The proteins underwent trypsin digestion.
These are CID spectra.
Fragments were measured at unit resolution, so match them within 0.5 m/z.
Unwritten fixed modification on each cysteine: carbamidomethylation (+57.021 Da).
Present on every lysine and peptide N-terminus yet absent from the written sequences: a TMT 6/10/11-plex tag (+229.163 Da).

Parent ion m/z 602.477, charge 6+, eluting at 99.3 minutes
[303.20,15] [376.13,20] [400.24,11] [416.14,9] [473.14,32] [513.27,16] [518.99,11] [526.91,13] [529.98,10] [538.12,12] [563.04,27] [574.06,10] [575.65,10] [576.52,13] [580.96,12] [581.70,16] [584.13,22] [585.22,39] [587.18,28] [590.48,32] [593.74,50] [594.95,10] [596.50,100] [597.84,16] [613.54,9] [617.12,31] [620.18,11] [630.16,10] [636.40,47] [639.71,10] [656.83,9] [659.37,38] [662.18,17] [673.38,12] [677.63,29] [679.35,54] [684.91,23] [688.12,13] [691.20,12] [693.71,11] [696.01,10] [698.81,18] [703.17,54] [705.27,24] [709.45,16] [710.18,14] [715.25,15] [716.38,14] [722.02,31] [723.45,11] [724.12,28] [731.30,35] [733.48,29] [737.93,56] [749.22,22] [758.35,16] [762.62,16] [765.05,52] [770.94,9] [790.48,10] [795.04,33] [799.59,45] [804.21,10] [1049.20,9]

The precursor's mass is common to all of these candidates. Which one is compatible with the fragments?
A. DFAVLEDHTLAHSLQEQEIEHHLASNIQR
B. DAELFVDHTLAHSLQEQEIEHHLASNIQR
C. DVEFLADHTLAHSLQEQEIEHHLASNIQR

A, namely DFAVLEDHTLAHSLQEQEIEHHLASNIQR. Count of matched b and y ions: 18 for A, 16 for B and 16 for C.

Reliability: 95%
Peak labels: 303.20: y2, 416.14: y3, 513.27: y4-NH3, 593.74: b14^3, 617.12: y5, 636.40: b15^3, 659.37: y11^2, 662.18: b4, 679.35: b16^3, 724.12: y12^2 or y18^3